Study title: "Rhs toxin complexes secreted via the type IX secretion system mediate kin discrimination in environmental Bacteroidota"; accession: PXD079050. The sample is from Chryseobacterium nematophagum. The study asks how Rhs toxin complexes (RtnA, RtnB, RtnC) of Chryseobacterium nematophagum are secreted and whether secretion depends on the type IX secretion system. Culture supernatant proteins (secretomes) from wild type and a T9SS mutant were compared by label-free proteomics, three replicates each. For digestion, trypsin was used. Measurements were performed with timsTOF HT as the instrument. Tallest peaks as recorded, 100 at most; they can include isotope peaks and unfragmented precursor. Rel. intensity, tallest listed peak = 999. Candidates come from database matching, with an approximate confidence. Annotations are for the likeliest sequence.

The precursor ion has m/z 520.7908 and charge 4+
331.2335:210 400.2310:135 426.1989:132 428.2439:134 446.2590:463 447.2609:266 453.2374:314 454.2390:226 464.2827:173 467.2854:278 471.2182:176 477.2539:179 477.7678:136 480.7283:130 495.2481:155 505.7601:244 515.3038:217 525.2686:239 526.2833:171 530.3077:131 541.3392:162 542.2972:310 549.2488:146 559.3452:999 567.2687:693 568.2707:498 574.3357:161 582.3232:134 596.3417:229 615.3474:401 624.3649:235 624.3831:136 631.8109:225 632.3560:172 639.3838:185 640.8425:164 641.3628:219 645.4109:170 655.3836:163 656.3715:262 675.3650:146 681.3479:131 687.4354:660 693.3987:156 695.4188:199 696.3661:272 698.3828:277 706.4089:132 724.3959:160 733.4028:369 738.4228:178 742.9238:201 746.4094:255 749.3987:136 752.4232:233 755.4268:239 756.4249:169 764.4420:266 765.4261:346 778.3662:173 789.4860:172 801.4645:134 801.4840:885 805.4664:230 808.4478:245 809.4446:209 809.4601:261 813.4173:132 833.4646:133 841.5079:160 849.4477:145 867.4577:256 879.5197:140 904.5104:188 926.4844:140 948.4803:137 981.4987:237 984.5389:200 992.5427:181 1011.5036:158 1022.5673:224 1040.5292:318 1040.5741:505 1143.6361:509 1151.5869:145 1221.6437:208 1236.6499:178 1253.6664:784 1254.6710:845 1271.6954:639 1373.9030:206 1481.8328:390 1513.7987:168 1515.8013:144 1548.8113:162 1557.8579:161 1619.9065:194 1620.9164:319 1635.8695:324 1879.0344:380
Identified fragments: 331.23 y3, 446.26 y4, 559.35 y5, 687.44 y6, 801.48 y7, 1143.64 y10, 1271.70 y11, 1481.83 y13, 805.47 y14++, 632.36 y17+++, 471.22 b5, 696.37 b7, 541.34 y5-H2O, 1254.67 y11-NH3, 1040.57 precursor++, 568.27 PIQDN internal, 447.26 y4 isotope
Possible peptides: {"NADGIKPIQDNINKIDAIK": "99%"}
Mods: none; Theoretical neutral mass: 2079.1324 Da; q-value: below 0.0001; Precursor neutral mass: 2079.134 Da; Stretches of unproven order: N1-A2, D3-I5, D10-I12, A17-K19